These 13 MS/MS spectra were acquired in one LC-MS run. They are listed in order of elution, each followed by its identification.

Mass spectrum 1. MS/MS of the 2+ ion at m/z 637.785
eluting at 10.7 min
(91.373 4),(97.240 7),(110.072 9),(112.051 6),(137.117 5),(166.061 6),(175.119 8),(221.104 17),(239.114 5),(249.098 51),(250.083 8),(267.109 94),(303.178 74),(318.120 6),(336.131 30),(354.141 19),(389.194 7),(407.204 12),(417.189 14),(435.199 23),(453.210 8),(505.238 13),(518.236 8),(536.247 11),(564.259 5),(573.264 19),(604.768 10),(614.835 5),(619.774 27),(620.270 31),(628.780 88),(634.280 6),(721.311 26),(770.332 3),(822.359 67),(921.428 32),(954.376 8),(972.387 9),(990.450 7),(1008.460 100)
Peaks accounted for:
175.119	y1
303.178	y2
505.238	y4
634.280	y5
721.311	y6
822.359	y7
921.428	y8
1008.460	y9
573.264	y10^2
267.109	b2
354.141	b3
453.210	b4
770.332	b7
972.387	b9
990.450	y9-18
564.259	y10-18^2
249.098	b2-18
336.131	b3-18
435.199	b4-18
536.247	b5-18
954.376	b9-18
239.114	a2
628.780	p-18^2
110.072	imm. H
Top hit: EHSVTSESDQR
Confidence in the match: confident, 99%
Theoretical neutral mass: 1273.5535 Da; Share of listed intensity explained: 81%; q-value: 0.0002; Protein: Golgin-84 (Golgin84, Q8SZ63)

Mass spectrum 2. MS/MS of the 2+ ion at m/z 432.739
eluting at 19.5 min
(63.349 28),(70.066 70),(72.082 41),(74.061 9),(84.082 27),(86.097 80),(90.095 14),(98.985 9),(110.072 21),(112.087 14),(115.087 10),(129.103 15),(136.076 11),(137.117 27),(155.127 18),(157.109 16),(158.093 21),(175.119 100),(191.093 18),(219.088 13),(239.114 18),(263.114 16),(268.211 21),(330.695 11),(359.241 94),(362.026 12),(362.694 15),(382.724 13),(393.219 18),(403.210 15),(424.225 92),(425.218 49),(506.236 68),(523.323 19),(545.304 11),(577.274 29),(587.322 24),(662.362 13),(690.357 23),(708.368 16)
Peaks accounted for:
175.119	y1
359.241	y3
545.304	y5
708.368	y6
506.236	b4
577.274	b5
690.357	b6
157.109	y1-18
158.093	y1-17
662.362	a6
424.225	p-17^2
86.097	imm. L/I
112.087	imm. R-17
136.076	imm. Y
Top hit: RYADAIR
Confidence in the match: confident, 99%
Theoretical neutral mass: 863.4613 Da; Share of listed intensity explained: 52%; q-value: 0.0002; Protein: Eukaryotic translation initiation factor 3 subunit L (eIF3l, Q9VTU4)

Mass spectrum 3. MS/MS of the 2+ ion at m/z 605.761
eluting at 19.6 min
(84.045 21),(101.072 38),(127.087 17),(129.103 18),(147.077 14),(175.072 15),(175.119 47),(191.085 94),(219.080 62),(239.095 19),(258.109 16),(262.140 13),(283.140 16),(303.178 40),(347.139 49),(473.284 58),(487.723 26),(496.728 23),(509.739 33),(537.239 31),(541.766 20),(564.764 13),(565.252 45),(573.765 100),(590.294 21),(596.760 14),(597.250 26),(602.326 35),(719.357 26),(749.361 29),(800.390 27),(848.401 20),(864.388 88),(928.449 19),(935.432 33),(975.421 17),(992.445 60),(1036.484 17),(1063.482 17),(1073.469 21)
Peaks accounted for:
175.119	y1
303.178	y2
473.284	y4
602.326	y5
749.361	y6
864.388	y7
992.445	y8
496.728	y8^2
1063.482	y9
219.080	b2
347.139	b3
800.390	y7-64
928.449	y8-64
975.421	y8-17
487.723	y8-18^2
283.140	b3-64
191.085	a2
573.765	p-64^2
596.760	p-18^2
597.250	p-17^2
84.045	imm. E-18
101.072	imm. Q
Top hit: M[+15.9949]AQDM[+15.9949]EGLQR
Confidence in the match: probable, 90%
Theoretical neutral mass: 1209.5118 Da; Share of listed intensity explained: 70%; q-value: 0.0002

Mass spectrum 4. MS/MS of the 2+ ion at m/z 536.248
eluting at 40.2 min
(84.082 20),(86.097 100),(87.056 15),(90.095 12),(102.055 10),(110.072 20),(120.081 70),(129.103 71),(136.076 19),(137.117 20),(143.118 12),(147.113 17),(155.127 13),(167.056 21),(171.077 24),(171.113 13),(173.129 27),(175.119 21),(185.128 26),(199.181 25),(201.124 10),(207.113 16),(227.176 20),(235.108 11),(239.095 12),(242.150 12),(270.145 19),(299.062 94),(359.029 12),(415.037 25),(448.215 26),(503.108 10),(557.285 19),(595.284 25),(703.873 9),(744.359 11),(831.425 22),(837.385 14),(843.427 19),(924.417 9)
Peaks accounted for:
175.119	y1
448.215	y4
595.284	y5
837.385	y7
924.417	y8
235.108	b2
207.113	a2
87.056	imm. N
120.081	imm. F
Top hit: FSNQFGTDR
Confidence in the match: confident, 99%
Theoretical neutral mass: 1070.4781 Da; Share of listed intensity explained: 22%; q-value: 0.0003

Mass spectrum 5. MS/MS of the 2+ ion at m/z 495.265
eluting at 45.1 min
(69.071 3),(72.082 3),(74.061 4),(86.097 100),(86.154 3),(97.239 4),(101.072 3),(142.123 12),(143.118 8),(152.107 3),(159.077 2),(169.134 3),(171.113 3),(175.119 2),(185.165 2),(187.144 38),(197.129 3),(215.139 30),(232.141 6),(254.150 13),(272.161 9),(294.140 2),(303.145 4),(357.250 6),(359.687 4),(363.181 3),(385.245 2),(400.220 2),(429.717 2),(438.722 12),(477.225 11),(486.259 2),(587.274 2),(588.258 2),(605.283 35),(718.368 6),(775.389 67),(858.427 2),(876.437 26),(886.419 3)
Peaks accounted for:
175.119	y1
232.141	y2
363.181	y3
477.225	y4
605.283	y5
303.145	y5^2
718.368	y6
359.687	y6^2
775.389	y7
876.437	y8
438.722	y8^2
215.139	b2
272.161	b3
385.245	b4
588.258	y5-17
858.427	y8-18
429.717	y8-18^2
197.129	b2-18
254.150	b3-18
187.144	a2
357.250	a4
486.259	p-18^2
143.118	int. GI-28
159.077	int. TG
171.113	int. GI
400.220	int. TGIQ
74.061	imm. T
86.097	imm. L/I
101.072	imm. Q
Top hit: ITGIQNMGR
Confidence in the match: confident, 99%
Theoretical neutral mass: 988.5124 Da; Share of listed intensity explained: 91%; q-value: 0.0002; Protein: T-complex protein 1 subunit delta (CCT4, Q9VK69)

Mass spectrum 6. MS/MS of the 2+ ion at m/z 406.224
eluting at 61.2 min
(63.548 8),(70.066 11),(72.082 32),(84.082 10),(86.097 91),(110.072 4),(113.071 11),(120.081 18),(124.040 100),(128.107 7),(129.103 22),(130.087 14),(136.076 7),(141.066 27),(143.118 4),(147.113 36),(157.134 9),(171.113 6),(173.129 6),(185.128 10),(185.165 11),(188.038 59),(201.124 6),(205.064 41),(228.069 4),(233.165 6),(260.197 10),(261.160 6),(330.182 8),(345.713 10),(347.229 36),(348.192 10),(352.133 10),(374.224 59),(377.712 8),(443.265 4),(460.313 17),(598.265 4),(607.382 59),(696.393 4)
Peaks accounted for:
147.113	y1
260.197	y2
347.229	y3
460.313	y4
607.382	y5
377.712	y6^2
205.064	b2
352.133	b3
129.103	y1-18
130.087	y1-17
345.713	y6-64^2
141.066	b2-64
374.224	p-64^2
173.129	int. IS-28
201.124	int. IS
233.165	int. FI-28
261.160	int. FI
330.182	int. FIS-18
348.192	int. FIS
84.082	imm. K-17
86.097	imm. L/I
120.081	imm. F
Top hit: GM[+15.9949]FISIK
Confidence in the match: confident, 99%
Theoretical neutral mass: 810.4310 Da; Share of listed intensity explained: 63%; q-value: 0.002

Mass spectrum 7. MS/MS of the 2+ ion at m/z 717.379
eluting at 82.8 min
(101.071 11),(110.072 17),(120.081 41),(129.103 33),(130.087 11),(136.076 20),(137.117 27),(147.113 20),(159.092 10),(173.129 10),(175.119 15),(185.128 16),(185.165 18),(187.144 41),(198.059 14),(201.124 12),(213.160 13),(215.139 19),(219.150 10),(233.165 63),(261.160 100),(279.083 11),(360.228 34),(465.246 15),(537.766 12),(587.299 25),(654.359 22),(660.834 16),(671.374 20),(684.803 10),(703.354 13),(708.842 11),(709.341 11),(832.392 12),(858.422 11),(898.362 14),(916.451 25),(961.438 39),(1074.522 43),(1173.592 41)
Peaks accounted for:
147.113	y1
465.246	y4
703.354	y6
832.392	y7
961.438	y8
1074.522	y9
537.766	y9^2
660.834	y11^2
261.160	b2
360.228	b3
1173.592	b10
587.299	b10^2
129.103	y1-18
130.087	y1-17
233.165	a2
185.165	int. VL-28
213.160	int. VL
110.072	imm. H
120.081	imm. F
Top hit: IFVLEETHGFNK
Confidence in the match: confident, 99%
Theoretical neutral mass: 1432.7351 Da; Share of listed intensity explained: 62%; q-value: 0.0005; Protein: CAAX prenyl protease (ste24a, Q7K172)

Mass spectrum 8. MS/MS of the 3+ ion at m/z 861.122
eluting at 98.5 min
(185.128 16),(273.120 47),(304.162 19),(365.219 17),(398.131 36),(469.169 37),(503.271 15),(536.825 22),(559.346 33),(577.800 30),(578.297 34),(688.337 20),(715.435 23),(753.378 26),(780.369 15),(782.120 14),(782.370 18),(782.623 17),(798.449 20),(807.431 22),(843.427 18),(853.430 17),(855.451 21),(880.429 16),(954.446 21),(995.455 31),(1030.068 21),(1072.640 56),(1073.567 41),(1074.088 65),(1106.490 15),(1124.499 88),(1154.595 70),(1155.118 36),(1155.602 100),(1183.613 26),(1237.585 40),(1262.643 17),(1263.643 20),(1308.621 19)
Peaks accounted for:
559.346	y5
715.435	y7
1072.640	y10
536.825	y10^2
1030.068	y18^2
1155.118	y20^2
273.120	b3
855.451	p-17^3
Top hit: SGQYSTEELEKEKPFLGVPITTK
Confidence in the match: probable, 90%
Theoretical neutral mass: 2580.3323 Da; Share of listed intensity explained: 21%; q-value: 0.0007; Protein: LD05247p (Dmel\CG8839, Q7K2E1)

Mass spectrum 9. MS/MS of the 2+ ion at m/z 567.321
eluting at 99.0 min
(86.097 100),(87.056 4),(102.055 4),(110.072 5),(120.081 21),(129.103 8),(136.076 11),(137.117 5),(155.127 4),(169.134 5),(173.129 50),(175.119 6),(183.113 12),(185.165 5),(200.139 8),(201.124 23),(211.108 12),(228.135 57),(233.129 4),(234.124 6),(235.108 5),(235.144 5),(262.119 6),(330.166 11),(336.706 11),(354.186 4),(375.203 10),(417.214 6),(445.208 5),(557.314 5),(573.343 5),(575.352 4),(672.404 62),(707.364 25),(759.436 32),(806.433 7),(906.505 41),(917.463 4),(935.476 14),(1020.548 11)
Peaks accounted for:
175.119	y1
575.352	y5
672.404	y6
336.706	y6^2
759.436	y7
906.505	y8
1020.548	y9
228.135	b2
375.203	b3
211.108	b2-17
445.208	b4-17
200.139	a2
173.129	int. SI-28
183.113	int. SI-18
201.124	int. SI
234.124	int. NF-28
235.108	int. FS
262.119	int. NF
86.097	imm. L/I
87.056	imm. N
120.081	imm. F
Top hit: INFSPSISLR
Confidence in the match: confident, 99%
Theoretical neutral mass: 1132.6241 Da; Share of listed intensity explained: 78%; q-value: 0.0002; Protein: Nucleosomal histone kinase 1 (ball, Q7KRY6)

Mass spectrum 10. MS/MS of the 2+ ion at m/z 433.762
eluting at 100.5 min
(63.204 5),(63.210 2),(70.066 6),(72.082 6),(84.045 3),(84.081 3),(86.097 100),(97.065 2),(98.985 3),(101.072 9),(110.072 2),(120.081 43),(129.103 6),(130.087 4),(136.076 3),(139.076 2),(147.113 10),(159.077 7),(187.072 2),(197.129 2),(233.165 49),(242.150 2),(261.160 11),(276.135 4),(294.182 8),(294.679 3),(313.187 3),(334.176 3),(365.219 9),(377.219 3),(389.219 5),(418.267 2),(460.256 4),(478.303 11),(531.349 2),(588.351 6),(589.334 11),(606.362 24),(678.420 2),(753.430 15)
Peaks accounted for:
147.113	y1
294.182	y2
365.219	y3
478.303	y4
606.362	y5
753.430	y6
377.219	y6^2
261.160	b2
389.219	b3
129.103	y1-18
130.087	y1-17
589.334	y5-17
233.165	a2
242.150	int. QI
276.135	int. FQ
313.187	int. QIA
460.256	int. FQIA
84.045	imm. Q-17
84.081	imm. K-17
86.097	imm. L/I
101.072	imm. Q
120.081	imm. F
Top hit: LFQIAFK
Confidence in the match: confident, 99%
Theoretical neutral mass: 865.5062 Da; Share of listed intensity explained: 86%; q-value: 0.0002

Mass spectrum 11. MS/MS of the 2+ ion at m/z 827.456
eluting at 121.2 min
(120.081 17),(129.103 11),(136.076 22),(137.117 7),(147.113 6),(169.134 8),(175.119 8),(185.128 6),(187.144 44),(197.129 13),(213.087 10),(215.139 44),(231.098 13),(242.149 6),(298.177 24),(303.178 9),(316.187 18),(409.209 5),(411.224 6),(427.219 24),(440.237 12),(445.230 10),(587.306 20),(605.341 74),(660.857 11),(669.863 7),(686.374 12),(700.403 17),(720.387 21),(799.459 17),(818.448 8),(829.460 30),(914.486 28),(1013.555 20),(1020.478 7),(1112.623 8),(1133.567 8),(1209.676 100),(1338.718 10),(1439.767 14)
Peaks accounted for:
175.119	y1
303.178	y2
440.237	y3
587.306	y4
686.374	y5
799.459	y6
914.486	y7
1013.555	y8
1112.623	y9
1209.676	y10
605.341	y10^2
1338.718	y11
669.863	y11^2
1439.767	y12
720.387	y12^2
215.139	b2
316.187	b3
445.230	b4
660.857	y11-18^2
197.129	b2-18
298.177	b3-18
427.219	b4-18
187.144	a2
818.448	p-18^2
213.087	int. TE-18
231.098	int. TE
411.224	int. PVVD
120.081	imm. F
Top hit: TLTEPVVDLVFHQR
Confidence in the match: confident, 99%
Theoretical neutral mass: 1652.8886 Da; Share of listed intensity explained: 82%; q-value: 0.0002; Protein: Coronin (coro, A0A0B4KEJ7)

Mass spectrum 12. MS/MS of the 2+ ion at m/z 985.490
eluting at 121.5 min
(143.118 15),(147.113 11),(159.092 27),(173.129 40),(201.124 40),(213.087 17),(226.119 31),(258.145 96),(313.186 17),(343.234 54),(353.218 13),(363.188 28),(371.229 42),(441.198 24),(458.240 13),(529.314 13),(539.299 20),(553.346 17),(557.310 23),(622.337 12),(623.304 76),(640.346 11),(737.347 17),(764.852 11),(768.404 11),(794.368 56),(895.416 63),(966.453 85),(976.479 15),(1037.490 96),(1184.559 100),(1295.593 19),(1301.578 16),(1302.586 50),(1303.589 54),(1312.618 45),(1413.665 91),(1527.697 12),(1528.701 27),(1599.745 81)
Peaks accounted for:
147.113	y1
363.188	y3
623.304	y5
737.347	y6
794.368	y7
895.416	y8
966.453	y9
1037.490	y10
1184.559	y11
1312.618	y12
1413.665	y13
1599.745	y14
201.124	b2
258.145	b3
371.229	b4
557.310	b5
1295.593	y12-17
353.218	b4-18
539.299	b5-18
640.346	b6-18
768.404	b7-18
173.129	a2
343.234	a4
529.314	a5
976.479	p-18^2
458.240	int. GIWT
159.092	imm. W
Top hit: TVGIWTQFAATGNPYSEK
Confidence in the match: confident, 99%
Theoretical neutral mass: 1968.9581 Da; Share of listed intensity explained: 80%; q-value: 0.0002; Protein: Carboxylic ester hydrolase (alpha-Est7, Q9VIB5)

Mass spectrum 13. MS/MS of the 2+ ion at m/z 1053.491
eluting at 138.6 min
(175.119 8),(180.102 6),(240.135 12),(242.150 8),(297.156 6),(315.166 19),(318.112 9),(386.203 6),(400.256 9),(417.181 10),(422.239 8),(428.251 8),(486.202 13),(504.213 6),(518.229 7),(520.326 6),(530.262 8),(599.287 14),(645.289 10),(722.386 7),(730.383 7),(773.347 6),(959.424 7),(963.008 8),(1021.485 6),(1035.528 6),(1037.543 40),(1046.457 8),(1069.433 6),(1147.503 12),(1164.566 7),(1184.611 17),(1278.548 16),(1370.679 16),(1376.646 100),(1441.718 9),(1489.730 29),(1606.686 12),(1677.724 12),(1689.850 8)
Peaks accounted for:
175.119	y1
520.326	y4
722.386	y6
1037.543	y9
1184.611	y10
1370.679	y12
1441.718	y13
518.229	b4
1069.433	b9
1021.485	p-64^2
Top hit: LM[+15.9949]QEM[+15.9949]AGEFPAFSDVFVR
Confidence in the match: probable, 90%
Theoretical neutral mass: 2104.9598 Da; Share of listed intensity explained: 24%; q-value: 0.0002; Protein: RE12073p (Trabd, Q9VG01)
Apparently also in the isolation window: LSNLANDVMTSWQDKYGY (2+), giving b3 315.166, b4 428.251, y4 530.262, y5 645.289, y6 773.347, y7 959.424, y8 1046.457, y9 1147.503, y10 1278.548, y13 1606.686, y14 1677.724

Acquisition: Derived from Drosophila melanogaster. The protein sample was treated with trypsin for digestion. Spectra were acquired by HCD fragmentation; the instrument was Q Exactive Plus.